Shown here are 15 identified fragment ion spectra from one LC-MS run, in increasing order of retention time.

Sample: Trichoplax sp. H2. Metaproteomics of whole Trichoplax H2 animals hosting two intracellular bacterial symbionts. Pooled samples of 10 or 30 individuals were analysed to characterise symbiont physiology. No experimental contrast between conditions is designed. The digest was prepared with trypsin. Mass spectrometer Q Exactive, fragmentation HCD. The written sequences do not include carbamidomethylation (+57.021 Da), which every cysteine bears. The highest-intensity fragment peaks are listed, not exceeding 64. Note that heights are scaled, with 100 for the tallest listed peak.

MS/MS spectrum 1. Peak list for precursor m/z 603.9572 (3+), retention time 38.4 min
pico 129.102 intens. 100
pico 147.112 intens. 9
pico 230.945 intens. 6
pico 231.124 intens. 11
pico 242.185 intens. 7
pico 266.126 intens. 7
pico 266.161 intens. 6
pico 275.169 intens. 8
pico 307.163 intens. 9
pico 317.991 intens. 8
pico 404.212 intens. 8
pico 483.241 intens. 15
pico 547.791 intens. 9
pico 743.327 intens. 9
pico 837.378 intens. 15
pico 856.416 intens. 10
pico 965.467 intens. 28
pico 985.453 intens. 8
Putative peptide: KHQAMQTEIDNHETK, 0.90
Error: +1.2 ppm
Ion assignments: y_1 +K (147.112), y_6 (743.327), y_7 +I (856.416), y_8 +E (985.453), b_2 +KH (266.161), y_1-H2O (129.102)

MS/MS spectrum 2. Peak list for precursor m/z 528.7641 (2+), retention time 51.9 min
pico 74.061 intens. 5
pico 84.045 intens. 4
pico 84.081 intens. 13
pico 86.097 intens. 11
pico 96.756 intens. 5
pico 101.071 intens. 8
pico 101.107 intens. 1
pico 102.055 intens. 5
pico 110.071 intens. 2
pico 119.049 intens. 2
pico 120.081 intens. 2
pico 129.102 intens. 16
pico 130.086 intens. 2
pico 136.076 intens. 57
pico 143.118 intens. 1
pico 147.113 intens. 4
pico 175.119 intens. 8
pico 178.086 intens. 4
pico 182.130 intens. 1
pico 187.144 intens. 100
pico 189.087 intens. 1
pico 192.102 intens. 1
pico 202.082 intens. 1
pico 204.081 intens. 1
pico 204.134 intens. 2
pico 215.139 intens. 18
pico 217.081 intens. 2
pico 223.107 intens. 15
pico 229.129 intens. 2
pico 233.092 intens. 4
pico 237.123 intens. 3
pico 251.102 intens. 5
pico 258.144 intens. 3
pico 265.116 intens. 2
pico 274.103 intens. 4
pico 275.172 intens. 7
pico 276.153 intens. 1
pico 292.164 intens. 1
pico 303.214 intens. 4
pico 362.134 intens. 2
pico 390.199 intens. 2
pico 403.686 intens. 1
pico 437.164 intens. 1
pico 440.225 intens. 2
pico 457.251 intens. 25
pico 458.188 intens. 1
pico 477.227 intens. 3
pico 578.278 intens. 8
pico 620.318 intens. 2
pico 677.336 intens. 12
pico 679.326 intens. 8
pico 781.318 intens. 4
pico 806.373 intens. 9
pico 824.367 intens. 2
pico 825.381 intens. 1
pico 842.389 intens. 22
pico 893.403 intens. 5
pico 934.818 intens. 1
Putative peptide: TIYTTSDAGK, 0.99
Error: +0.1 ppm
Ion assignments: y_1 +K (147.113), y_2 +G (204.134), y_3 +A (275.172), y_4 +D (390.199), y_5 +S (477.227), y_6 +T (578.278), y_7 +T (679.326), y_8 +Y (842.389), b_2 +TI (215.139), y_1-H2O (129.102), y_1-NH3 (130.086), y_3-NH3 (258.144), a_1 (74.061), a_2 (187.144), internal TS (189.087), internal YT-CO (237.123), internal YT (265.116), internal SDA (274.103), immonium K-NH3 (84.081), immonium L/I (86.097), immonium K (101.107), immonium Y (136.076)
Likely interfering peptide: YSEGYPGQR (2+), giving y_1 (175.119), b_2 (251.102), b_4 (437.164), y_4 (457.251), y_5 (620.318), y_6 (677.336), y_7 (806.373)

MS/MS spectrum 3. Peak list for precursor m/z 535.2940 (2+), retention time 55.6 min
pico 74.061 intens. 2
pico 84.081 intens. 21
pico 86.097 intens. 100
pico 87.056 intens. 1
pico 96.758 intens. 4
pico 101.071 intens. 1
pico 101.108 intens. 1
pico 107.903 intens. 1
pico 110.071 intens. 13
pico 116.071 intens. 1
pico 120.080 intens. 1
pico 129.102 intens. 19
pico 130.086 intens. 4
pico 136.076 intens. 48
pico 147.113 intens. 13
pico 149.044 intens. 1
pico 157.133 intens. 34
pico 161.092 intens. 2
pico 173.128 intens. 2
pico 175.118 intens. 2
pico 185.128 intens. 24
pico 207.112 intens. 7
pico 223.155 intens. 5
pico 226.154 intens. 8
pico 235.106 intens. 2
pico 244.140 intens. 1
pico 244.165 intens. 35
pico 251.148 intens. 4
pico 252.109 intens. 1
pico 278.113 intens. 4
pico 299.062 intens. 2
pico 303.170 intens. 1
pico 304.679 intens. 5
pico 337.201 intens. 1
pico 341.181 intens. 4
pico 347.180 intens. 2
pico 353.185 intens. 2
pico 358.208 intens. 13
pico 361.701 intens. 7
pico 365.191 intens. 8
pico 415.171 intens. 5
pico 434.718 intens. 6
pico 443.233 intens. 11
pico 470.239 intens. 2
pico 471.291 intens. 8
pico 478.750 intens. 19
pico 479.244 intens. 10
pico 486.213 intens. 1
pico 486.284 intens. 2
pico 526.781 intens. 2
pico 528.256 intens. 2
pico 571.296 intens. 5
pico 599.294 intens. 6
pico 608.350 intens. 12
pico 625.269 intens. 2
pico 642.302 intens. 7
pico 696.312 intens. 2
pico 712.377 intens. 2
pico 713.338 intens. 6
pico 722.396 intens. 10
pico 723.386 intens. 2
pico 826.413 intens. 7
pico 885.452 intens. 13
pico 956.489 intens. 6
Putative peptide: IAYNHLNPK, 0.99
Error: +1.7 ppm
Ion assignments: y_1 +K (147.113), y_2 +P (244.165), y_3 +N (358.208), y_4 +L (471.291), y_5 +H (608.350), y_5++ (304.679), y_6 +N (722.396), y_6++ (361.701), y_7 +Y (885.452), y_7++ (443.233), y_8 +A (956.489), y_8++ (478.750), b_2 +IA (185.128), b_5 +YNH (599.294), b_6 +L (712.377), b_7 +N (826.413), y_1-H2O (129.102), y_1-NH3 (130.086), y_2-H2O (226.154), y_3-NH3 (341.181), y_6-NH3++ (353.185), y_7-NH3++ (434.718), y_8-NH3++ (470.239), a_2 (157.133), a_5 (571.296), p-NH3++ (526.781), internal AY-CO (207.112), internal HL-CO (223.155), internal AY (235.106), internal HL (251.148), internal NH (252.109), internal YN (278.113), internal NHL (365.191), internal YNH (415.171), internal YNHL (528.256), immonium K-NH3 (84.081), immonium L/I (86.097), immonium N (87.056), immonium K (101.108), immonium H (110.071), immonium Y (136.076)

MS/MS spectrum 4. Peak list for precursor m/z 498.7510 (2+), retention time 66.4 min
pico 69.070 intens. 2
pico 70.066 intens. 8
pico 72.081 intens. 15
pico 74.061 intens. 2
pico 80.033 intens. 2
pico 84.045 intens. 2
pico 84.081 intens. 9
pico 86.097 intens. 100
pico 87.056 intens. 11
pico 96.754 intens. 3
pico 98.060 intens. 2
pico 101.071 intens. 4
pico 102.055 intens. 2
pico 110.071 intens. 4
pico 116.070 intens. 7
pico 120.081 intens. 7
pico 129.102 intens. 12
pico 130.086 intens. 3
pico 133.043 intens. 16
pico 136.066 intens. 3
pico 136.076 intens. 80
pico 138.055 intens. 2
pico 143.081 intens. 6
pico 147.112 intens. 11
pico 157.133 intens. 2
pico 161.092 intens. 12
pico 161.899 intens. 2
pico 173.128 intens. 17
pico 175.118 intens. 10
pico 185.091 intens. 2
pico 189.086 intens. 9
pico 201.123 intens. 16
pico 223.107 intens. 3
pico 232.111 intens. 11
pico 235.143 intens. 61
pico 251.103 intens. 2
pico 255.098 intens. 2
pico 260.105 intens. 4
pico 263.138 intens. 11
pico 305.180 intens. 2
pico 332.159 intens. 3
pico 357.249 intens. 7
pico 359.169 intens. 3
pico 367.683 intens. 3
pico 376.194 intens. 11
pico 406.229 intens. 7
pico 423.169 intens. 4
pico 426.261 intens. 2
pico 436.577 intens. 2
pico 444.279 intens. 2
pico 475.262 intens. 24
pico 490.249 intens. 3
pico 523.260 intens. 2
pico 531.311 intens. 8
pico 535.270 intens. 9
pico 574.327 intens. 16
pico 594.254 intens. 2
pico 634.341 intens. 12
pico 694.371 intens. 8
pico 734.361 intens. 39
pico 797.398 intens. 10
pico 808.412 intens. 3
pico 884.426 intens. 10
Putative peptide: YVCVVSNR, 0.99
Error: +1.6 ppm
Ion assignments: y_1 +R (175.118), y_3 +SN (376.194), y_4 +V (475.262), y_5 +V (574.327), y_6 +C (734.361), y_6++ (367.683), b_2 +YV (263.138), b_3 +C (423.169), y_3-NH3 (359.169), a_2 (235.143), internal VC-CO (232.111), internal VC (260.105), immonium V (72.081), immonium N (87.056), immonium C(cam) (133.043), immonium Y (136.076)
Likely interfering peptide: ISYVETSAK (2+), giving y_1 (147.112), b_2 (201.123), y_3 (305.180), y_4 (406.229), y_5 (535.270), y_6 (634.341), y_7 (797.398)

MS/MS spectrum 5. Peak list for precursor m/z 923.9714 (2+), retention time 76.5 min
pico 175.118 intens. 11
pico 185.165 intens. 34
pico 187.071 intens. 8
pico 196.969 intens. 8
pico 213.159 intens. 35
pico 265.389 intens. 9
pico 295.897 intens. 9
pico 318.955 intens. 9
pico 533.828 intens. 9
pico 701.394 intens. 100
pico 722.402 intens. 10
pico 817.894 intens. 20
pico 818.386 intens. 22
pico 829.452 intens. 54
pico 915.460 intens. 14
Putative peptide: LVAESTECKQPLTNTR, 0.90
Error: +1.5 ppm
Ion assignments: y_1 +R (175.118), y_6 (701.394), y_7 +Q (829.452), y_14++ (817.894), b_2 +LV (213.159), a_2 (185.165), p-NH3++ (915.460)

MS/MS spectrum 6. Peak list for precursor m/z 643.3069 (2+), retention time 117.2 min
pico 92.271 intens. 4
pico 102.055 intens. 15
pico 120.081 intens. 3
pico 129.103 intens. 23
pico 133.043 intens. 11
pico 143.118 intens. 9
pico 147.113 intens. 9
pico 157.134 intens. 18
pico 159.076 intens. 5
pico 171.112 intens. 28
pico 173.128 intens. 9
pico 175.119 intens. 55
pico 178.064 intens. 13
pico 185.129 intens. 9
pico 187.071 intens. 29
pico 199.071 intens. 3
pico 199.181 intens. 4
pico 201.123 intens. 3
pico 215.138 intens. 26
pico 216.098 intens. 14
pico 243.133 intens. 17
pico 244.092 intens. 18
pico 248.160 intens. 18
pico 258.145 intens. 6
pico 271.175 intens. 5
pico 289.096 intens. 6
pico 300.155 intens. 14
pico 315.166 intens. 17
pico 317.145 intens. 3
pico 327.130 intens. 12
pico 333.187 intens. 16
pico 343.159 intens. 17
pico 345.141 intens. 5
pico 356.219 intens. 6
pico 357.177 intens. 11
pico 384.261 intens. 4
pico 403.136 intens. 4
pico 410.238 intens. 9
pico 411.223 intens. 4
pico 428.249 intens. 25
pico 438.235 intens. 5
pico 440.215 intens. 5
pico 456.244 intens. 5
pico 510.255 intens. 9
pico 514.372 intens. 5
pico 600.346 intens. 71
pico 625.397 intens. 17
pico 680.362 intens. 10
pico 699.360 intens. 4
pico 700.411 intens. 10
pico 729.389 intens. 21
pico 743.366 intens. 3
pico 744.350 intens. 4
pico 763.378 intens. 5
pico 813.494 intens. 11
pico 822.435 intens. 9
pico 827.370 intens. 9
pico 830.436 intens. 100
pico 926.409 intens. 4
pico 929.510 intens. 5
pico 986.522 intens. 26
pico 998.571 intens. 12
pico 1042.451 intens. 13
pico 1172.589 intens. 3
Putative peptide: TNTM[Oxidation]AAGIFDTK, 0.90
Error: -2.1 ppm
Ion assignments: y_1 +K (147.113), y_2 +T (248.160), y_4 +FD (510.255), y_6 +GI (680.362), y_8 +AA (822.435), b_2 +TN (216.098), b_3 +T (317.145), y_1-H2O (129.103), b_2-NH3 (199.071), immonium F (120.081)

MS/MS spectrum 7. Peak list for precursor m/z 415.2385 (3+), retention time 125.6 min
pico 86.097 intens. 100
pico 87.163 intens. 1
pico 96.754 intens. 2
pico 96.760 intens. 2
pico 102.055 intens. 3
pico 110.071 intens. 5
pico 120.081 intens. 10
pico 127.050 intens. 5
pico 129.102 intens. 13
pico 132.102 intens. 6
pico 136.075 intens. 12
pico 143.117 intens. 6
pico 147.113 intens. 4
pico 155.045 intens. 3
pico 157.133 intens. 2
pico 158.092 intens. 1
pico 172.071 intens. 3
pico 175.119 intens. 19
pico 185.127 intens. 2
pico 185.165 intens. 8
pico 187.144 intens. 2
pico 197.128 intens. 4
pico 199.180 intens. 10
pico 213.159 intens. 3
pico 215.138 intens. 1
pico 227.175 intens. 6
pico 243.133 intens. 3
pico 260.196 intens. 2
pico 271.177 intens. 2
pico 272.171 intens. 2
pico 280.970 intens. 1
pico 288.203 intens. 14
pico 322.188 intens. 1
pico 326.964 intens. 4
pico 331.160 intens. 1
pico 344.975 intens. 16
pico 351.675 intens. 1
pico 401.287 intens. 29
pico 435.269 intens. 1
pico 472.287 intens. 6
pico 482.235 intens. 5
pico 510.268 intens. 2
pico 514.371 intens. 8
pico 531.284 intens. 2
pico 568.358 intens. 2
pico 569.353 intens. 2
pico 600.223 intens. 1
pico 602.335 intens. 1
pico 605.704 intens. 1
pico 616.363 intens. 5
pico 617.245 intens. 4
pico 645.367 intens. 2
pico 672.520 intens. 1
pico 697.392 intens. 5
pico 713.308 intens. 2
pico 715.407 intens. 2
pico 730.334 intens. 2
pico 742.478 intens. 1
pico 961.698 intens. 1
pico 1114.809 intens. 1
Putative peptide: GNDSKDIIILR, 0.99
Error: +0.4 ppm
Ion assignments: y_1 +R (175.119), y_2 +L (288.203), y_3 +I (401.287), y_4 +I (514.371), y_6 +DI (742.478), b_2 +GN (172.071), b_7 (730.334), y_1-NH3 (158.092), y_2-NH3 (271.177), b_2-NH3 (155.045), b_6-NH3 (600.223), b_7-NH3 (713.308), internal II-CO (199.180), internal II (227.175), internal DSK (331.160), immonium L/I (86.097)

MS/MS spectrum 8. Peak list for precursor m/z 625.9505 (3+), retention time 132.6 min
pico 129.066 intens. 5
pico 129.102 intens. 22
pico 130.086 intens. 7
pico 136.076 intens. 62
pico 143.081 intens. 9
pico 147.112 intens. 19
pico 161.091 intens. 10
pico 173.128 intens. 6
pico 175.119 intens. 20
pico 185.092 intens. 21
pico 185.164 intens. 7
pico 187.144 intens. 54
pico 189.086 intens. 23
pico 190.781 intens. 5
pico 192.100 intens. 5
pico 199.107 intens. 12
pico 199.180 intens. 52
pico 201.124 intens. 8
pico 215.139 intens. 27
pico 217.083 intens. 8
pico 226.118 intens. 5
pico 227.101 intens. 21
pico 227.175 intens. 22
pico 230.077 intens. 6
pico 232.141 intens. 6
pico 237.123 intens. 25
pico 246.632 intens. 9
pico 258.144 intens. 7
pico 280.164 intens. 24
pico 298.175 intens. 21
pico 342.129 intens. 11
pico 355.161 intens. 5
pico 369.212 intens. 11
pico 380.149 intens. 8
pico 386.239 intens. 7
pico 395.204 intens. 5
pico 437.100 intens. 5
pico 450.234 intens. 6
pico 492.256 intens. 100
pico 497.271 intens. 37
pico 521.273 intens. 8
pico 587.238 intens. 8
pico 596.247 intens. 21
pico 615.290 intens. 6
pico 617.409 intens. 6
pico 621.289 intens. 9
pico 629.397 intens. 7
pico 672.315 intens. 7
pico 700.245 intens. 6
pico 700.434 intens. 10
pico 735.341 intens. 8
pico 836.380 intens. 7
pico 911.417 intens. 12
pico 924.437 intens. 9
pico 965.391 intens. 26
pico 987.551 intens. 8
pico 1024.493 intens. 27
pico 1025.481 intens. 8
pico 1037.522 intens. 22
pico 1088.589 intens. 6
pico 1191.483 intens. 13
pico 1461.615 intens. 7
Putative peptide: STPSLAQPEDDNEPYGR, 0.99
Error: +0.8 ppm
Ion assignments: y_1 +R (175.119), y_2 +G (232.141), y_3 +Y (395.204), y_4 +P (492.256), y_4++ (246.632), y_5 +E (621.289), y_6 +N (735.341), y_8 +DD (965.391), y_10 +PE (1191.483), y_10++ (596.247), b_2 +ST (189.086), y_10-H2O++ (587.238), b_4-H2O (355.161), a_2 (161.091), a_3 (258.144), internal PSL-H2O (280.164), internal PSL (298.175), internal PED (342.129), internal PSLA (369.212), internal PSLAQ (497.271), internal PEDDNE (700.245), immonium Y (136.076)

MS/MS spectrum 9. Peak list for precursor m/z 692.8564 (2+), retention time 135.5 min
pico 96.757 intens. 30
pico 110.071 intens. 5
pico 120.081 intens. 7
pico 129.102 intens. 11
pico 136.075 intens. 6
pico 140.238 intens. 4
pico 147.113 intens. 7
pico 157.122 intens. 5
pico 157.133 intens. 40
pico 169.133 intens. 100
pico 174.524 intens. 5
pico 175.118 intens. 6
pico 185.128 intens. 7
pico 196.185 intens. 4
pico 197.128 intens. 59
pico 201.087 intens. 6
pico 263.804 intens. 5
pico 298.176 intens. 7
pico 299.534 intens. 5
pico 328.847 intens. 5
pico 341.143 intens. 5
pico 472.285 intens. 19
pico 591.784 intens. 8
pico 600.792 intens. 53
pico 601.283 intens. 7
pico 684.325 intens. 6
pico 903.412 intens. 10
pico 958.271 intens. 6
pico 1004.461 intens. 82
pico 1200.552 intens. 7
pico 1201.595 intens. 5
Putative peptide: AIPVTDSNDSPIR, 0.90
Error: -0.8 ppm
Ion assignments: y_1 +R (175.118), y_4 +SPI (472.285), y_8 (903.412), y_9 +T (1004.461), y_11++ +PV (600.792), b_2 +AI (185.128), y_6-NH3 (684.325), y_11-H2O++ (591.784), a_2 (157.133), internal PV-CO (169.133), internal PV (197.128), internal PVT (298.176)

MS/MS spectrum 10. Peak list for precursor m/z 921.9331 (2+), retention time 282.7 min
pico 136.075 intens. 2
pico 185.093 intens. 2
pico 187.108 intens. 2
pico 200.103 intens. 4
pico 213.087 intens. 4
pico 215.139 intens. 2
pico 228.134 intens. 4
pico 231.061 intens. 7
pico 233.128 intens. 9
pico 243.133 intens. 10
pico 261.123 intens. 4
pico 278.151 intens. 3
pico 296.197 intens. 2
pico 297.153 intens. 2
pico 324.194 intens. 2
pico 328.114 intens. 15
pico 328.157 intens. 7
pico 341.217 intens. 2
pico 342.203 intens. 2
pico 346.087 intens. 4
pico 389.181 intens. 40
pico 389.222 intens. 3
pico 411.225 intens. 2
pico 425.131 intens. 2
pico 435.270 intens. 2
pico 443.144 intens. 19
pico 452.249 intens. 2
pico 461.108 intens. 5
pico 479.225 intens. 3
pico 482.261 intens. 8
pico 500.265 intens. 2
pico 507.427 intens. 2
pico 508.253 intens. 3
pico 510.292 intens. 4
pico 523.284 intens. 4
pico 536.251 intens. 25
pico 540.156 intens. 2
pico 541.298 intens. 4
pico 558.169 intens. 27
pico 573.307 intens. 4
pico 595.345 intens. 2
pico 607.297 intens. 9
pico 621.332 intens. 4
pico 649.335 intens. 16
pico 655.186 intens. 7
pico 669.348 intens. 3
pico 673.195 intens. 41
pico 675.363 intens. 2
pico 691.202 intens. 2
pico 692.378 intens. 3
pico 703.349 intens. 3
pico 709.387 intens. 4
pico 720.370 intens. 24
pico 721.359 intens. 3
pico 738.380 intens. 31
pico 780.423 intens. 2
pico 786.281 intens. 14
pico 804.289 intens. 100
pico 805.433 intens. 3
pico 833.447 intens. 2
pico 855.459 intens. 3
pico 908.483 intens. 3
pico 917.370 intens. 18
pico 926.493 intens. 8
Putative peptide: ELVQAQSVALPDDDDDI, 0.90
Error: -0.8 ppm
Ion assignments: y_7 (804.289), y_8 +L (917.370), b_2 +EL (243.133), b_3 +V (342.203), b_5 +QA (541.298), b_6 +Q (669.348), b_8 +SV (855.459), b_9 +A (926.493), y_7-H2O (786.281), b_3-H2O (324.194), b_4-H2O (452.249), b_5-H2O (523.284), b_7-H2O (738.380), b_9-H2O (908.483), a_2 (215.139), internal PDD (328.114), internal LVQ (341.217), internal DDD (346.087), internal PDDD (443.144), internal PDDDD (558.169), internal PDDDDD (673.195)

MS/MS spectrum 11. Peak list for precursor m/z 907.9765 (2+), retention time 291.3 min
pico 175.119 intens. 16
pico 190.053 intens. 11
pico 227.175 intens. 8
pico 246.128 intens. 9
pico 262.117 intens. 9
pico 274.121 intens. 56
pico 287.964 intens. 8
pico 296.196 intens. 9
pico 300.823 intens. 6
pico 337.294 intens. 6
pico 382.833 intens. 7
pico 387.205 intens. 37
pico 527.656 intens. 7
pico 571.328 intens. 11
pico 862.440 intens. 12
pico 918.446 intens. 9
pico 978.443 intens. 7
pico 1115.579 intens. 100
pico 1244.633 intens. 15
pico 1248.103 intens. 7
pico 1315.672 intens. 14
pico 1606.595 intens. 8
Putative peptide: LCILAEPGVFSPNIER, 0.90
Error: -0.7 ppm
Ion assignments: y_1 +R (175.119), y_7 (862.440), y_10 +PGV (1115.579), y_11 +E (1244.633), y_12 +A (1315.672), b_2 +LC (274.121), b_3 +I (387.205), b_5 +LA (571.328), a_2 (246.128), internal IL (227.175)

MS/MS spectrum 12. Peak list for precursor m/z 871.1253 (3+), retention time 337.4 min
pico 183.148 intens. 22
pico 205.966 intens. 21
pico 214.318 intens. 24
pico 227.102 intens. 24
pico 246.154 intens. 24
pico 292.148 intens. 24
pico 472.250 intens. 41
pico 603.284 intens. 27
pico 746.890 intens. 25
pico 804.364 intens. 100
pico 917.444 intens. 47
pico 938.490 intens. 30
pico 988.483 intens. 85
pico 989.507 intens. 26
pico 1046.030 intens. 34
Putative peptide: ATFTTTLVRPTTGYIALSNMPEAR, 0.90
Error: +2.5 ppm
Ion assignments: y_2 +AR (246.154), y_4 +PE (472.250), y_5 +M (603.284), y_7 +SN (804.364), y_8 +L (917.444), y_9 +A (988.483), y_17++ (938.490), b_14-H2O++ (746.890), internal PE (227.102)

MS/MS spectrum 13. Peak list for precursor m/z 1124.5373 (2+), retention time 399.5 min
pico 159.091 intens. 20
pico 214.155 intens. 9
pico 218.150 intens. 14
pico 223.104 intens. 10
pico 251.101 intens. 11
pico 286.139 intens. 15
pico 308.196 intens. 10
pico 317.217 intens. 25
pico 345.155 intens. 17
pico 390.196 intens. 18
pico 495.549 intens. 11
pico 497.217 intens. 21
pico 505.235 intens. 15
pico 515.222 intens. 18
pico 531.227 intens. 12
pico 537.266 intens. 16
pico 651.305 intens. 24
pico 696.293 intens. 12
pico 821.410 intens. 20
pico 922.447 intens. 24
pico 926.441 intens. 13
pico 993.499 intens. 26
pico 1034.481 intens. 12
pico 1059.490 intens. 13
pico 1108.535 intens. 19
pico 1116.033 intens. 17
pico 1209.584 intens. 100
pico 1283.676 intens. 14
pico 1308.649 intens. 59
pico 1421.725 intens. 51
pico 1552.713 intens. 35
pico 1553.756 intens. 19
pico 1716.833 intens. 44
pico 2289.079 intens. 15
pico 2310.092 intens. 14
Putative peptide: STTGWYMLVTDATGLNFGDAK, 0.99
Error: +3.7 ppm
Ion assignments: y_2 +AK (218.150), y_4 +GD (390.196), y_5 +F (537.266), y_6 +N (651.305), y_8 +GL (821.410), y_9 +T (922.447), y_10 +A (993.499), y_11 +D (1108.535), y_12 +T (1209.584), y_13 +V (1308.649), y_14 +L (1421.725), b_6 (696.293), b_5-H2O (515.222), p-NH3++ (1116.033), internal TGW (345.155), immonium W (159.091)

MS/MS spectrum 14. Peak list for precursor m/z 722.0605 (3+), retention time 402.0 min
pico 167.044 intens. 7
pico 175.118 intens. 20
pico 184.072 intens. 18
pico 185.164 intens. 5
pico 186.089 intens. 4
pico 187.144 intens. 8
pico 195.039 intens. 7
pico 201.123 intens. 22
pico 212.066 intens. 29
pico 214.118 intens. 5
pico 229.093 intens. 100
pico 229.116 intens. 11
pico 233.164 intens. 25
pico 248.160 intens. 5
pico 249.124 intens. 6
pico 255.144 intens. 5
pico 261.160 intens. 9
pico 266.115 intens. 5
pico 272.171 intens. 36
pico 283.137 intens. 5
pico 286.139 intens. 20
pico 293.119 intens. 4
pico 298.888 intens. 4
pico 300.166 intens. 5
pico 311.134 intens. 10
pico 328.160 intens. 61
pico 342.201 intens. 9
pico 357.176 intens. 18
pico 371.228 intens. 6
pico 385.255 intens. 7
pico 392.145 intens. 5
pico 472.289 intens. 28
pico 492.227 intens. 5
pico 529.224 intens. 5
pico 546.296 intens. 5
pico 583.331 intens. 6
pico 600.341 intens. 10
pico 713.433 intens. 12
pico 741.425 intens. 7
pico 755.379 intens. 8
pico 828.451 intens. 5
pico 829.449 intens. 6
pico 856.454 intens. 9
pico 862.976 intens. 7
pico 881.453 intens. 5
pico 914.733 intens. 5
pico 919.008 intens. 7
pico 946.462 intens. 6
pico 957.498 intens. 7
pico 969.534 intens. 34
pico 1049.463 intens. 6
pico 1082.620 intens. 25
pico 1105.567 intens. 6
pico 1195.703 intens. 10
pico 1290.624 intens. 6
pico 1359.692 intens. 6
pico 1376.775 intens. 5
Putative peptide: NNVLGDIDQILLDGHLSVTK, 0.90
Error: +2.8 ppm
Ion assignments: y_2 +TK (248.160), y_7 (741.425), y_8 +D (856.454), y_9 +L (969.534), y_10 +L (1082.620), y_11 +I (1195.703), y_17++ (919.008), b_2 +NN (229.093), b_3 +V (328.160), b_2-NH3 (212.066), b_3-NH3 (311.134), a_3 (300.166), internal LS (201.123), internal NV (214.118), internal DI (229.116), internal LGD (286.139), internal LLD (342.201), internal IDQ (357.176)

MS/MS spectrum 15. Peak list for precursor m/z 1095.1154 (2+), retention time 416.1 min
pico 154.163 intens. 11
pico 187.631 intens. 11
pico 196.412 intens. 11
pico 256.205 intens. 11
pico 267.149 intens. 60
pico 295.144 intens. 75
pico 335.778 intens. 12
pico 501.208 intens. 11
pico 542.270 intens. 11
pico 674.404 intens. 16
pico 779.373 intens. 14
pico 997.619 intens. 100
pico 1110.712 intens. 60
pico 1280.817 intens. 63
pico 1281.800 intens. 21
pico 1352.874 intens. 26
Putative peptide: FFIGDGNSAGILPIIETAILK, 0.90
Error: +0.9 ppm
Ion assignments: y_6 (674.404), y_9 +PII (997.619), y_10 +L (1110.712), y_12 +GI (1280.817), b_2 +FF (295.144), a_2 (267.149)